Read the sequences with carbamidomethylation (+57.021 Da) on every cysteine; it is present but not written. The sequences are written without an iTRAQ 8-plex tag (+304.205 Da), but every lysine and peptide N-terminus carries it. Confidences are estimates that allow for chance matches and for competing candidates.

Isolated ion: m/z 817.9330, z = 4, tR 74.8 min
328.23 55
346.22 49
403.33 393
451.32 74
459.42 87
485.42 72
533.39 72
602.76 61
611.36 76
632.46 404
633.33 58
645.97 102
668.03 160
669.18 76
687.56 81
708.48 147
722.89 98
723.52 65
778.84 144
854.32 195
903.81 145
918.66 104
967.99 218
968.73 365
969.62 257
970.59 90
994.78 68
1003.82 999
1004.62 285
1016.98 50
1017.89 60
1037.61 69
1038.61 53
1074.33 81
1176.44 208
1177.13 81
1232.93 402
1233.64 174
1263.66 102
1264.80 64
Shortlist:
1. LDGHELPPPIAFDVEAPTM[Oxidation]LPPCK - 0.99
Chemical formula: C134[13C]14H234N34[15N]2O42S2
Mass error: -3.2 ppm
Bond coverage: 13 of 23
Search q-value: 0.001
Precursor neutral mass: 3267.703 Da
Identified fragments: 1003.82 is b16^2 | 632.46 is y8^2 | 1232.93 is b20^2 | 403.33 is y4^2 | 967.99 is b15^2 | 1176.44 is b19^2 | 854.32 is b13^2 | 668.03 is y9^2 | 708.48 is y3 | 903.81 is b14^2 | 918.66 is y5 | 1263.66 is y8 | 722.89 is b11^2 | 687.56 is b10^2 | 611.36 is y2 | 451.32 is y1 | 485.42 is b6^2 | 533.39 is b2 | 994.78 is b16-H2O^2 | 1264.80 is y8 iso1

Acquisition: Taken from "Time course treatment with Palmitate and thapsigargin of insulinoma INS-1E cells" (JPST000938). organism=Rattus rattus. Conditions of this sample: material: INS-1E insulinoma cells; strain: INS-1E. Protease for the digest: trypsin. The instrument in this experiment was LTQ Orbitrap Velos; ions were fragmented by CID. MS2 resolution: low (0.5 m/z tolerance).